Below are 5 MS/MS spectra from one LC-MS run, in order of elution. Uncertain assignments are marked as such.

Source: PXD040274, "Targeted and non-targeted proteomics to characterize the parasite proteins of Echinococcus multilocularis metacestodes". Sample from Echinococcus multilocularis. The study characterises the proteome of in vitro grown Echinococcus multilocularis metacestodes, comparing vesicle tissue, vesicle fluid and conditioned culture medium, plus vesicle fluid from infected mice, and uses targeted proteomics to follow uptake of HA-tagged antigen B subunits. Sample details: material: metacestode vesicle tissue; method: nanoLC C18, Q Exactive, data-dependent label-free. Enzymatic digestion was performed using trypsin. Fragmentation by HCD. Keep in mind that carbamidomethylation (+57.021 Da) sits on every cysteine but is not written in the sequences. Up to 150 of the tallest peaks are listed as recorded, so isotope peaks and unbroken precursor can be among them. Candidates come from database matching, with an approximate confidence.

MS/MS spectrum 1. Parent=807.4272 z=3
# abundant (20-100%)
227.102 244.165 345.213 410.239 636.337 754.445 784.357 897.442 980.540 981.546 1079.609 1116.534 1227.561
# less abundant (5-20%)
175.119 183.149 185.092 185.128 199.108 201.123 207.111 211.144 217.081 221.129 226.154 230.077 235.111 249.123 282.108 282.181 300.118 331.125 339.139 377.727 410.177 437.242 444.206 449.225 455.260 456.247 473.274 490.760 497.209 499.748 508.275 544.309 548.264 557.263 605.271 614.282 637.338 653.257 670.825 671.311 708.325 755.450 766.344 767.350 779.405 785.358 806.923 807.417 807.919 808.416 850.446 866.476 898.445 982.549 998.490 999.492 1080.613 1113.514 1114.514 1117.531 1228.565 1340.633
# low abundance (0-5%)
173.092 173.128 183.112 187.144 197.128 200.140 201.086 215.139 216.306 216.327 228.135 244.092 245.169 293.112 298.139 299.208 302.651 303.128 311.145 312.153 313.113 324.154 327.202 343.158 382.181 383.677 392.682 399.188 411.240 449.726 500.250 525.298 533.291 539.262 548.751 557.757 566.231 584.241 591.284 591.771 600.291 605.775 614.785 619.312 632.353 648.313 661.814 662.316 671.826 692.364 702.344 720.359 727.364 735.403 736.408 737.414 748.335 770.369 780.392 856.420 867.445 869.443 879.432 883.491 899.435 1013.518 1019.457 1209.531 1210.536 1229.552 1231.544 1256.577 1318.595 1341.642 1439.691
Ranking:
- SGGHASSSLLTDNIVPEPLAQPTK at M+1, probability 85%
- something else, probability 15%
Order not fixed by the main ion series: S1-H4, S8-L9, P18-L19, P22-K24
Labelled peaks: internal SL-CO 173.128, internal SL-H2O 183.112, internal PL-CO 183.149, internal LA 185.128, internal LT-CO 187.144, internal VP 197.128, internal PT 199.108, internal SL 201.123, internal PL 211.144, internal LT 215.139, internal TD 217.081, internal PE 227.102, y4-H2O++ 228.135, internal DN 230.077, internal PLA 282.181, a4 311.145, internal TDN-H2O 313.113, internal PEP 324.154, y3-H2O 327.202, internal TDN 331.125, b4 339.139, internal DNI 343.158, y3 345.213, y7++ 377.727, a5 382.181, b9-H2O++ 383.677, b9++ 392.682, b5 410.177, internal PLAQ 410.239, internal PLAQ isotope 411.240, internal PEPL 437.242, internal LTDN 444.206, b10++ 449.225, b10++ isotope 449.726, y4-H2O 455.260, y4-NH3 456.247, y4 473.274, b6 497.209, b11++ 499.748, b11++ isotope 500.250, internal PEPLA 508.275, y5 544.309, b12-H2O++ 548.264, b12++ 557.263, b7-H2O 566.231, b7 584.241, b13-H2O++ 605.271, b13-H2O++ isotope 605.775, b13++ 614.282, b13++ isotope 614.785, internal PEPLAQ 636.337, internal PEPLAQ isotope 637.338, b8-H2O 653.257, b14-H2O++ 661.814, b14-H2O++ isotope 662.316, b14++ 670.825, b15++ 720.359, y7 754.445, y7 isotope 755.450, b9-H2O 766.344, b9-H2O isotope 767.350, b9 784.357, b9 isotope 785.358, a10 869.443, b10-H2O 879.432, y8 883.491, b10 897.442, b10 isotope 898.445, y9 980.540, y9 isotope 981.546, y9 2nd isotope 982.549, b11 998.490, b11 isotope 999.492, y10 1079.609, y10 isotope 1080.613, b12 1113.514, b12 isotope 1114.514, b13 1227.561, b13 isotope 1228.565, b14 1340.633, b14 isotope 1341.642

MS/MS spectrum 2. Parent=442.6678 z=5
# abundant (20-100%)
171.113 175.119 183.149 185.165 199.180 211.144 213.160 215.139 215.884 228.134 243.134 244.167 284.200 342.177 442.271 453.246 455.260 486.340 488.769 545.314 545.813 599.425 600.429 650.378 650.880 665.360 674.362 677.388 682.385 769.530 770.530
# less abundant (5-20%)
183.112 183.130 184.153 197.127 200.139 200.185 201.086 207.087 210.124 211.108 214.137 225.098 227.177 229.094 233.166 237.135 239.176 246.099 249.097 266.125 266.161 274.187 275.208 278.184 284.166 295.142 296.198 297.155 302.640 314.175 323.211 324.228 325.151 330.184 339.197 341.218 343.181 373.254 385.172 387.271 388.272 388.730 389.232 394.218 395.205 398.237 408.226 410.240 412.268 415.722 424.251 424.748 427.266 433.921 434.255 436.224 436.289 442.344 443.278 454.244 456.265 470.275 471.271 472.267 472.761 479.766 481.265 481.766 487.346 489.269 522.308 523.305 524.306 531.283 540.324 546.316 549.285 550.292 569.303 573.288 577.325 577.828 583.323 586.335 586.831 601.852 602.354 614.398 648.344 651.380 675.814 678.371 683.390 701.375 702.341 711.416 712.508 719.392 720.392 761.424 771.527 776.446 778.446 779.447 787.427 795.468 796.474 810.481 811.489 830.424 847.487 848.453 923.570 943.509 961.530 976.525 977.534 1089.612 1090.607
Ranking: no confident match

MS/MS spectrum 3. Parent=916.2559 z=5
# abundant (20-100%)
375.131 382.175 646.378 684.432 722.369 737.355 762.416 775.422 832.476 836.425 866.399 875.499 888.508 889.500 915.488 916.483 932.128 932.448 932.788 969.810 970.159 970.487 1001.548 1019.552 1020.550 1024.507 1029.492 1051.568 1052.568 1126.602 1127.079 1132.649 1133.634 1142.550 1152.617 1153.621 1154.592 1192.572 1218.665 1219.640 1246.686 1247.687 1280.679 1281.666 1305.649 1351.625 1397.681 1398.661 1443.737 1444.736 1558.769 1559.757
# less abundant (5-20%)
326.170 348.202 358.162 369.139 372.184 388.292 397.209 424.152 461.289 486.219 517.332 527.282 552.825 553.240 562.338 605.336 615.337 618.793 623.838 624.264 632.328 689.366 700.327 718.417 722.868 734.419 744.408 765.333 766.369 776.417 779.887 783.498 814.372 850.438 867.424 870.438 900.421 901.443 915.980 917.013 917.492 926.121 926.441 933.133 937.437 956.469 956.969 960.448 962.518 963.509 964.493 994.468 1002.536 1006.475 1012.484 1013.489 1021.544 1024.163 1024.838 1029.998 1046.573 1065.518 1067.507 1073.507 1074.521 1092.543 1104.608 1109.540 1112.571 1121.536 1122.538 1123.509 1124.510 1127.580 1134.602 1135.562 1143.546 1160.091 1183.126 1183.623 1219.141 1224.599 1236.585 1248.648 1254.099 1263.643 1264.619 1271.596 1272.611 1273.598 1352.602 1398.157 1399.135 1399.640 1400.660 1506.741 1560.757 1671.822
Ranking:
- AETLPHLLSGINMEYIGETHQALEQELDYQTYLEEELKK at M+1, probability 98%
Order not fixed by the main ion series: A1-L7, G17-T19, H20-L23, E24-Q25, L37-K39
Labelled peaks: internal LPH 348.202, internal ELD 358.162, internal NME 375.131, y3 388.292, b4-H2O 397.209, internal MEY 424.152, internal LPHL 461.289, internal QELD 486.219, y4 517.332, b12-NH3++ 615.337, b12++ 623.838, y10-NH3++ 632.328, y5 646.378, b13++ 689.366, y11++ 722.369, y11++ isotope 722.868, a7 734.419, b7-H2O 744.408, b7 762.416, y6 775.422, y12++ 779.887, y13++ 836.425, b8 875.499, y7 888.508, b25+++ 926.121, y23+++ 932.128, y15-NH3++ 956.469, y15-NH3++ isotope 956.969, b9 962.518, y24+++ 969.810, b10-H2O 1001.548, b10 1019.552, b10 isotope 1020.550, y25+++ 1024.163, y16++ 1029.492, y16++ isotope 1029.998, y8 1051.568, y8 isotope 1052.568, y18-H2O++ 1112.571, b11 1132.649, y9-H2O 1134.602, y9 1152.617, y9 isotope 1153.621, b12 1246.686, b12 isotope 1247.687, y20++ 1254.099, y10-NH3 1263.643, y10 1280.679, y23++ 1397.681, y11 1443.737, y11 isotope 1444.736, b14 1506.741, y12 1558.769, y13 1671.822

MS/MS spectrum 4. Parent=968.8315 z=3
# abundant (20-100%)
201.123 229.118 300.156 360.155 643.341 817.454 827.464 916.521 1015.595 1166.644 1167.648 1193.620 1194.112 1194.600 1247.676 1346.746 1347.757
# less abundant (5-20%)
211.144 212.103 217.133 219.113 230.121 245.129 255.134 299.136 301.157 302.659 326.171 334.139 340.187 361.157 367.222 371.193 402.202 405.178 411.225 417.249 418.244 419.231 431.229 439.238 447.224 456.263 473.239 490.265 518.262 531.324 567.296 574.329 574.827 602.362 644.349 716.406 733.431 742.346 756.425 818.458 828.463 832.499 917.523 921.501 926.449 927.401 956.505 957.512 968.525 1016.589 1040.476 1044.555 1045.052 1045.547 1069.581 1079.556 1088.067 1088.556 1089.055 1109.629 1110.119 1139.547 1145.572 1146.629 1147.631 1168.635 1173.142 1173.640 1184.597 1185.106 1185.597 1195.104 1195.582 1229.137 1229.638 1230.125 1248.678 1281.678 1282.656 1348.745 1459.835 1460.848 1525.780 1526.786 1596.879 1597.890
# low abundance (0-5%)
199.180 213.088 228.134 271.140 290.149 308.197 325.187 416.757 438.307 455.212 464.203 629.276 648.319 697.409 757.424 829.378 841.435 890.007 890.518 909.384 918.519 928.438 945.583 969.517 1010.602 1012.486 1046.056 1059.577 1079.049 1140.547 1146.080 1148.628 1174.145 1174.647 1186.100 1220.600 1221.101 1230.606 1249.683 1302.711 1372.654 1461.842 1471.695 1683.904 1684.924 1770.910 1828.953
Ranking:
- DLAFAPNSPYGSSHIVTMVVTNALGSVR at M+1, probability 99%
Order not fixed by the main ion series: D1-L2, P6-N7, P9-S13, G25-R28
Labelled peaks: a2 201.123, internal PN 212.103, internal AF 219.113, b2 229.118, b2 isotope 230.121, internal AFA 290.149, internal PNS 299.136, b3 300.156, b3 isotope 301.157, internal SPYG 405.178, y4 418.244, a4 419.231, internal VTMV 431.229, b4 447.224, a5 490.265, b5 518.262, y5 531.324, y6 602.362, y7 716.406, y8 817.454, y8 isotope 818.458, y9 916.521, y9 isotope 917.523, y9 2nd isotope 918.519, y10 1015.595, y20++ 1044.555, y20++ isotope 1045.052, y20++ 2nd isotope 1045.547, y20++ 3rd isotope 1046.056, y21-H2O++ 1079.049, y21-NH3++ 1079.556, y21++ 1088.067, y11 1146.629, y11 isotope 1147.631, y11 2nd isotope 1148.628, y23-H2O++ 1184.597, y23-H2O++ isotope 1185.106, y23++ 1193.620, y23++ isotope 1194.112, y24++ 1229.137, y24++ isotope 1229.638, y12 1247.676, y12 isotope 1248.678, y12 2nd isotope 1249.683, y13 1346.746, y13 isotope 1347.757, y14 1459.835, y14 isotope 1460.848, y14 2nd isotope 1461.842, y15 1596.879, y15 isotope 1597.890

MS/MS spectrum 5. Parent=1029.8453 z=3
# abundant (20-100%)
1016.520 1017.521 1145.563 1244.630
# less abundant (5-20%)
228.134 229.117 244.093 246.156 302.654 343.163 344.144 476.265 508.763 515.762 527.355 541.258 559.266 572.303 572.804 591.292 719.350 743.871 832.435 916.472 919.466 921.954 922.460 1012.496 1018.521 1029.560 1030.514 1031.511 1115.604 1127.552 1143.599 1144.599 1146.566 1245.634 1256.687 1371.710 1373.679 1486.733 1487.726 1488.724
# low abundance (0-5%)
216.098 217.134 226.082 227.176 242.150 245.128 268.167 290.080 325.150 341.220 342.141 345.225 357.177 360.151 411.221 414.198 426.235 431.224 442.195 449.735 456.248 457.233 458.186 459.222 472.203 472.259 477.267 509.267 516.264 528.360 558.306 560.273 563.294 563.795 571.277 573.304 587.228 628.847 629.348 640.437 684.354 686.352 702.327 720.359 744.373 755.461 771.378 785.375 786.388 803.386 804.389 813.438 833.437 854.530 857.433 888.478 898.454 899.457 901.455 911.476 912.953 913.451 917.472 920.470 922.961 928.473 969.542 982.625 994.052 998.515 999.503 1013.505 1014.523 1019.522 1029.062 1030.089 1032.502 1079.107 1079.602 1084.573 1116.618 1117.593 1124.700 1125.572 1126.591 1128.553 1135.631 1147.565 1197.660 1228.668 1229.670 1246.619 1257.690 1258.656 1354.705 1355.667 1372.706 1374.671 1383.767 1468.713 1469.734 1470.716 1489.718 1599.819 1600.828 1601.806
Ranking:
- ECIRPFLNILDDINEVEPSIQDMVAR at M+1, probability 99%
Order not fixed by the main ion series: E1-C2, I3-R4, P5-F6, A25-R26
Labelled peaks: internal NE-CO 216.098, internal PF-CO 217.134, internal NE-H2O 226.082, internal IL 227.176, internal LN 228.134, internal LD 229.117, internal IQ 242.150, internal NE 244.093, internal PF 245.128, y2 246.156, b2 290.080, internal LNI 341.220, internal DIN 343.163, internal LDD 344.144, y3 345.225, internal INE 357.177, internal PSIQ 426.235, b7-H2O++ 449.735, internal NILD 456.248, internal ILDD 457.233, internal DDIN 458.186, internal DINE 472.203, internal PFLN 472.259, y4 476.265, y4 isotope 477.267, y9++ 508.763, y9++ isotope 509.267, b8++ 515.762, b8++ isotope 516.264, b4-H2O 541.258, b4 559.266, b4 isotope 560.273, b9-H2O++ 563.294, b9-H2O++ isotope 563.795, b9++ 572.303, b9++ isotope 572.804, b9++ 2nd isotope 573.304, y5 591.292, b10++ 628.847, b10++ isotope 629.348, b11++ 686.352, y6-NH3 702.327, y6 719.350, y6 isotope 720.359, b12++ 743.871, b12++ isotope 744.373, b6-H2O 785.375, b6 803.386, b6 isotope 804.389, y7 832.435, y7 isotope 833.437, b14++ 857.433, a7 888.478, b7-H2O 898.454, b7-H2O isotope 899.457, y8-H2O 901.455, b15-H2O++ 912.953, b15-NH3++ 913.451, b7 916.472, b7 isotope 917.472, y8 919.466, y8 isotope 920.470, b15++ 921.954, b15++ isotope 922.460, b15++ 2nd isotope 922.961, y9-H2O 998.515, b8-H2O 1012.496, b8-H2O isotope 1013.505, y9 1016.520, y9 isotope 1017.521, y9 2nd isotope 1018.521, y9 3rd isotope 1019.522, a9 1115.604, y10-H2O 1127.552, y10-H2O isotope 1128.553, b9 1143.599, b9 isotope 1144.599, y10 1145.563, y10 isotope 1146.566, y10 2nd isotope 1147.565, y11 1244.630, y11 isotope 1245.634, b10 1256.687, b10 isotope 1257.690, y12-H2O 1355.667, b11 1371.710, b11 isotope 1372.706, y12 1373.679, y12 isotope 1374.671, b12-H2O 1468.713, b12 1486.733, y13 1487.726, y13 isotope 1488.724, y13 2nd isotope 1489.718, b13 1599.819, b13 isotope 1600.828